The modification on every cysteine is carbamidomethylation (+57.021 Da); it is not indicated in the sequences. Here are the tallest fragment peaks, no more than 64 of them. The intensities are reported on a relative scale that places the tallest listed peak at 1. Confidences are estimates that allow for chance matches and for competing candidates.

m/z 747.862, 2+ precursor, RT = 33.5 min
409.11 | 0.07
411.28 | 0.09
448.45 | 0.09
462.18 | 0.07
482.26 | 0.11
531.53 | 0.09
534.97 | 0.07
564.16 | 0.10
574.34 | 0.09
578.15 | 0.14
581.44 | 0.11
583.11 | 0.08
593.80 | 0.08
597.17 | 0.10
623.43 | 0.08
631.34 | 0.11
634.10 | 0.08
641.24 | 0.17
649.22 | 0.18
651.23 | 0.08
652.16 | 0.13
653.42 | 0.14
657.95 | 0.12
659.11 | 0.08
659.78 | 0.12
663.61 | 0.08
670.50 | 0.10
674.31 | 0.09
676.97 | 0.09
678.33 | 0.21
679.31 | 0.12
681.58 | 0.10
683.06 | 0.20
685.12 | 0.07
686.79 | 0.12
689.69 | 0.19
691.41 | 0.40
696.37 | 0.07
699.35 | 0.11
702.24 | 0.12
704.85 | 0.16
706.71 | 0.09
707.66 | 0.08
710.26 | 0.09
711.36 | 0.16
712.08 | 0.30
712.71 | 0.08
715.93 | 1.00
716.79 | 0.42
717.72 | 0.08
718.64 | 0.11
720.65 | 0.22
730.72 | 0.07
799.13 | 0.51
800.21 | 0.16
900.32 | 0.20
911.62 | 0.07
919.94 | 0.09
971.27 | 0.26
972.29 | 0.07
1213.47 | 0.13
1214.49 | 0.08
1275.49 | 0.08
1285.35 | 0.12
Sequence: LPAGGQATPM(ox)SYTGK (0.90)
Modified residues: oxidation on M10 | Share of listed intensity explained: 25% | Species: Pseudomonas putida | Order taken from the database: P2-A3, G4-Q6, M10-K15
Interpreted peaks:
409.11 | 0.07 <?>
411.28 | 0.09 <?>
448.45 | 0.09 <?>
462.18 | 0.07 <?>
482.26 | 0.11 <?>
531.53 | 0.09 <?>
534.97 | 0.07 <?>
564.16 | 0.10 <?>
574.34 | 0.09 <?>
578.15 | 0.14 <?>
581.44 | 0.11 <?>
583.11 | 0.08 <?>
593.80 | 0.08 <?>
597.17 | 0.10 <?>
623.43 | 0.08 <?>
631.34 | 0.11 <?>
634.10 | 0.08 <?>
641.24 | 0.17 <?>
649.22 | 0.18 <?>
651.23 | 0.08 <?>
652.16 | 0.13 <?>
653.42 | 0.14 <?>
657.95 | 0.12 <?>
659.11 | 0.08 <?>
659.78 | 0.12 <?>
663.61 | 0.08 <?>
670.50 | 0.10 <?>
674.31 | 0.09 <?>
676.97 | 0.09 <?>
678.33 | 0.21 <b8-18>
679.31 | 0.12 <?>
681.58 | 0.10 <?>
683.06 | 0.20 <?>
685.12 | 0.07 <y6-17>
686.79 | 0.12 <?>
689.69 | 0.19 <?>
691.41 | 0.40 <y14^2>
696.37 | 0.07 <b8>
699.35 | 0.11 <?>
702.24 | 0.12 <y6>
704.85 | 0.16 <?>
706.71 | 0.09 <?>
707.66 | 0.08 <?>
710.26 | 0.09 <?>
711.36 | 0.16 <?>
712.08 | 0.30 <?>
712.71 | 0.08 <?>
715.93 | 1.00 <?>
716.79 | 0.42 <?>
717.72 | 0.08 <?>
718.64 | 0.11 <?>
720.65 | 0.22 <?>
730.72 | 0.07 <?>
799.13 | 0.51 <y7>
800.21 | 0.16 <y7 13C>
900.32 | 0.20 <y8>
911.62 | 0.07 <?>
919.94 | 0.09 <?>
971.27 | 0.26 <y9>
972.29 | 0.07 <y9 13C>
1213.47 | 0.13 <y12>
1214.49 | 0.08 <y12 13C>
1275.49 | 0.08 <?>
1285.35 | 0.12 <?>

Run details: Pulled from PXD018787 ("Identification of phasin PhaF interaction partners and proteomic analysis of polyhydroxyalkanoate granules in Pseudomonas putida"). The sample comes from Pseudomonas putida KT2440. Proteolysis was carried out with trypsin. The instrument in this experiment was LTQ Orbitrap Velos; ions were fragmented by CID. MS2 resolution: low (0.5 m/z tolerance).